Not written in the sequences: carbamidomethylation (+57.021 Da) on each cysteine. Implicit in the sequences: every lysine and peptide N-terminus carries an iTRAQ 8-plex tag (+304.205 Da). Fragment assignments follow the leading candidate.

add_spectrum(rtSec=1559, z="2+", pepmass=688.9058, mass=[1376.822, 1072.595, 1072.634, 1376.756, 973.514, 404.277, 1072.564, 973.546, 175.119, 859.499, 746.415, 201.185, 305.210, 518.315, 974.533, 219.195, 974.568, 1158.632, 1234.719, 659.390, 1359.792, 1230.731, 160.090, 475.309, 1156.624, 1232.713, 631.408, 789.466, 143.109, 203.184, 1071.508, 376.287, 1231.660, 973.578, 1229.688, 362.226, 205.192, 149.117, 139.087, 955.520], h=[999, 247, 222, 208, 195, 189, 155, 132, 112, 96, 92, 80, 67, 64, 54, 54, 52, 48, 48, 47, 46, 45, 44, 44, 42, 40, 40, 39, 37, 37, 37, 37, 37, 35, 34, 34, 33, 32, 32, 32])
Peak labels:
| m/z | ion |
|---|---|
| 175.119 | y1 +R |
| 659.390 | y6 |
| 746.415 | y7 +S |
| 859.499 | y8 +L |
| 973.546 | y9 +N |
| 404.277 | b1 +V |
| 518.315 | b2 +N |
| 631.408 | b3 +L |
| 789.466 | b5 +SA |
| 955.520 | y9-H2O |
| 1072.595 | b8-NH3 |
| 376.287 | a1 |
| 1376.822 | parent |
| 305.210 | tag ion |
Match: VNLSAAQTLR [90%]
Elemental formula: C52[13C]7H105N18[15N]O18; Monoisotopic mass: 1375.8090 Da; Precursor error: -8.7 ppm; Backbone bonds with an ion: 6 of 9; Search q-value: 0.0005; Protein match: Programmed cell death protein 10 dimerisation domain-containing protein (PDCD10, A0ABI7WU57); Location: 36-45; Taxon: Felis catus; Order not fixed by the main ion series: A6-L9

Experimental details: Material from Felis catus was analysed. Sample conditions: time: 7 days post-infection. Peptides were produced with trypsin as the protease. Instrument of acquisition: TripleTOF 5600.